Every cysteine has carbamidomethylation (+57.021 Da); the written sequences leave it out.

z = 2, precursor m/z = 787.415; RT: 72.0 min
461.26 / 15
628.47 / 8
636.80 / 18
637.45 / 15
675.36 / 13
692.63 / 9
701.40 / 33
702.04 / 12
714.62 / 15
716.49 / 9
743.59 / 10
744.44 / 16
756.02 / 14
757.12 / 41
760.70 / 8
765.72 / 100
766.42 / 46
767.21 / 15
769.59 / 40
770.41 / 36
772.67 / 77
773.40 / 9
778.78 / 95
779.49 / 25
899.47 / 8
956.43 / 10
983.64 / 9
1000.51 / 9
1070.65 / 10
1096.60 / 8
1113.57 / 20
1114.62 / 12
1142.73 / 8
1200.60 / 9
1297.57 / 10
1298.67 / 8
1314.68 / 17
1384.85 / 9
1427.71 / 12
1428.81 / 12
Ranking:
1. [+43.0058]-EELQARETLSNLK | fairly confident, 85%
2. none of these | doubtful, 15%
Molecular formula: C65H112N20O25 | Cleavages seen: 8 of 12 | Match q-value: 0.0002 | Organism: Bacillus subtilis | Measured neutral mass: 1572.815 Da | Order taken from the database: L3-E7
Identified fragments: 461.26 -> y4, 636.80 -> y11++, 675.36 -> y6, 701.40 -> y12++, 778.78 -> precursor-H2O++, 899.47 -> b7, 1000.51 -> b8, 1096.60 -> b9-NH3, 1113.57 -> b9, 1114.62 -> b9 isotope, 1142.73 -> y10-NH3, 1200.60 -> b10, 1297.57 -> b11-NH3, 1298.67 -> b11-NH3 isotope, 1314.68 -> b11, 1427.71 -> b12, 1428.81 -> b12 isotope

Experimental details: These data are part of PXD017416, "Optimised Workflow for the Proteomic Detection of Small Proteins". The specimen is from Bacillus subtilis subsp. subtilis str. 168. The sample: strain: 168 trp+; material: cells; extract: Lys-C digest; method: LTQ Orbitrap Elite, CID. Precursor fragmentation: CID. MS2 resolution: low (0.5 m/z tolerance).